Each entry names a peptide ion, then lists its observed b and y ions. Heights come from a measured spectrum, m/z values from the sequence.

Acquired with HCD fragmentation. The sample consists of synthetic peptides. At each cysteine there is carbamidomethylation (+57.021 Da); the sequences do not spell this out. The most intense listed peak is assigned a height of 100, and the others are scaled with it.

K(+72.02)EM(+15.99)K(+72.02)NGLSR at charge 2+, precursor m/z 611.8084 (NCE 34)
-----
175.119	47.8 y1
262.151	47.3 y2
330.166	57.2 b2
375.235	12.8 y3
432.257	63.6 y4
447.229	13.5 y7(2+)
477.201	31.0 b3
546.299	87.2 y5
677.317	6.2 b4
746.416	83.9 y6
791.360	3.5 b5
848.382	3.0 b6
893.451	100.0 y7
961.466	2.6 b7
1022.494	55.6 y8
-----

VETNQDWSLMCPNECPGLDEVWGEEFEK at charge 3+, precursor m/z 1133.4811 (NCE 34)
-----
147.113	34.6 y1
229.118	27.9 b2
276.155	18.2 y2
330.166	13.4 b3
423.224	25.5 y3
512.243	23.2 y8(2+)
552.266	23.4 y4
572.267	11.9 b5
681.309	12.6 y5
738.330	100.0 y6
767.857	19.0 y13(2+)
873.374	11.7 b7
924.410	98.8 y7
960.406	13.5 b8
1023.478	23.4 y8
1073.490	14.7 b9
1152.521	42.7 y9
1267.548	56.6 y10
1534.706	98.6 y13
1694.737	15.0 y14
-----

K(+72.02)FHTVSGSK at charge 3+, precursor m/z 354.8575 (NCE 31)
-----
147.113	50.4 y1
189.603	11.0 y4(2+)
234.145	11.4 y2
243.129	11.0 b3(2+)
289.661	2.6 y6(2+)
291.166	10.3 y3
293.653	0.6 b4(2+)
343.187	9.7 b5(2+)
348.192	4.3 b2
358.190	12.2 y7(2+)
378.198	100.0 y4
431.725	12.1 y8(2+)
477.267	26.2 y5
485.251	37.9 b3
578.314	13.3 y6
586.298	34.6 b4
715.373	2.7 y7
829.420	1.3 b7
-----

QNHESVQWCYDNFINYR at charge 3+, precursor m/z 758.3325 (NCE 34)
-----
175.119	46.4 y1
243.109	2.9 b2
298.625	2.1 b5(2+)
338.182	17.9 y2
348.159	2.4 b6(2+)
380.168	8.7 b3
412.188	4.3 b7(2+)
452.225	40.5 y3
471.227	1.8 y7(2+)
505.228	3.6 b8(2+)
509.210	13.7 b4
565.309	54.3 y4
585.243	1.7 b9(2+)
596.242	13.7 b5
695.311	30.5 b6
712.378	28.6 y5
823.369	51.5 b7
826.421	70.1 y6
941.448	81.9 y7
1009.449	16.0 b8
1104.511	100.0 y8
1169.479	5.9 b9
1264.542	45.5 y9
1450.621	16.5 y10
-----

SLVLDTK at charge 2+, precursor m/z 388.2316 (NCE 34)
-----
147.113	26.6 y1
201.123	39.0 b2
248.160	100.0 y2
300.192	2.5 b3
363.187	40.7 y3
476.271	45.2 y4
575.340	46.7 y5
688.424	1.5 y6
-----

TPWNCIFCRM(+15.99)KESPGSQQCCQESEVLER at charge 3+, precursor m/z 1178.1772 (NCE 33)
-----
175.119	94.7 y1
304.162	71.0 y2
417.246	100.0 y3
516.314	69.0 y4
645.357	38.7 y5
732.389	67.3 y6
861.431	39.0 y7
989.490	48.6 y8
-----

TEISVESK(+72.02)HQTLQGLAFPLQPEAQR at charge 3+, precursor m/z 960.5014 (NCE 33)
-----
175.119	3.9 y1
231.098	25.7 b2
252.132	0.4 y4(2+)
300.659	0.5 y5(2+)
303.178	1.6 y2
344.182	5.3 b3
374.215	6.3 y3
431.214	2.9 b4
469.756	6.5 y8(2+)
503.257	1.1 y4
530.282	0.9 b5
542.269	0.5 b9(2+)
543.291	4.2 y9(2+)
600.310	38.3 y5
606.299	0.8 b10(2+)
656.823	3.5 b11(2+)
659.325	1.3 b6
713.365	1.5 b12(2+)
728.369	10.2 y6
746.357	0.7 b7
777.394	1.8 b13(2+)
784.433	0.5 y14(2+)
805.905	12.3 b14(2+)
841.453	7.4 y7
862.447	1.0 b15(2+)
897.965	0.5 b16(2+)
938.505	100.0 y8
946.473	0.6 b8
967.516	1.1 y17(2+)
1067.574	1.7 y18(2+)
1083.532	4.6 b9
1085.574	33.6 y9
1140.597	0.4 b20(2+)
1156.611	27.7 y10
1211.590	5.7 b10
1269.695	4.0 y11
1312.638	6.1 b11
1326.716	11.1 y12
1425.722	5.3 b12
1454.775	4.1 y13
1553.781	3.2 b13
1567.859	1.1 y14
1610.802	3.2 b14
1668.907	1.1 y15
1723.886	1.5 b15
1794.923	2.4 b16
1796.965	1.4 y16
1941.992	1.5 b17
-----

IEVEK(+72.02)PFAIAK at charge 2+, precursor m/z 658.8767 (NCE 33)
-----
147.113	8.4 y1
218.150	15.9 y2
243.134	86.4 b2
323.700	1.7 y6(2+)
331.234	9.7 y3
342.202	10.3 b3
402.271	10.5 y4
423.758	6.2 y7(2+)
471.245	3.4 b4
488.279	4.5 y8(2+)
537.813	2.5 y9(2+)
549.340	4.6 y5
646.392	100.0 y6
671.361	1.8 b5
846.508	32.7 y7
915.482	0.7 b7
975.551	31.4 y8
986.519	2.0 b8
1074.619	42.0 y9
1203.662	11.1 y10
-----

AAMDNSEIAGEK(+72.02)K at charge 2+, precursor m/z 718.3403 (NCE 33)
-----
143.081	24.2 b2
147.113	12.4 y1
274.122	6.0 b3
347.229	69.2 y2
389.149	9.3 b4
476.271	8.9 y3
503.192	3.7 b5
533.293	74.4 y4
590.224	2.9 b6
604.330	100.0 y5
647.303	1.7 y11(2+)
717.414	60.8 y6
719.266	1.6 b7
846.457	39.7 y7
933.489	46.4 y8
1047.532	39.2 y9
1162.559	61.0 y10
1293.599	19.3 y11
1364.636	2.1 y12
-----

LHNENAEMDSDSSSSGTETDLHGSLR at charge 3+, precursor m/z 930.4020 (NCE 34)
-----
175.119	68.8 y1
251.150	69.5 b2
285.161	26.3 y5(2+)
288.203	18.5 y2
432.257	100.0 y4
569.315	59.3 y5
679.316	41.3 b6
682.399	47.1 y6
797.426	23.8 y7
808.358	31.2 b7
898.474	61.8 y8
1027.517	44.5 y9
1128.564	33.6 y10
1185.586	52.8 y11
1272.618	32.7 y12
1359.650	44.6 y13
-----